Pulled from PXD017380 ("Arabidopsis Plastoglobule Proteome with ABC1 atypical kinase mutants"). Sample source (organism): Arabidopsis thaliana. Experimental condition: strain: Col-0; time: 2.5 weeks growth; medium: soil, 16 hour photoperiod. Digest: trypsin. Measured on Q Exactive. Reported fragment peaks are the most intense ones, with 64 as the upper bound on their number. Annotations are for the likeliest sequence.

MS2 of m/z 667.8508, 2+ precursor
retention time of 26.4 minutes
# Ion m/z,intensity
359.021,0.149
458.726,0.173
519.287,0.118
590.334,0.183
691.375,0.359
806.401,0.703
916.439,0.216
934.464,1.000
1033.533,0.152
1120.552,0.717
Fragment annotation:
y9-H2O++: 458.726
y5: 519.287
y6: 590.334
y7: 691.375
y8: 806.401
y9-H2O: 916.439
y9: 934.464
y10: 1033.533
y11: 1120.552
Candidate: LTSVQDTASSVAR (secure, 99%)
Molecular formula: C54H95N17O22
Mass error: +2.5 ppm
Cleavages seen: 7 of 12
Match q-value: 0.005
Order taken from the database: L1-T2, S9-R13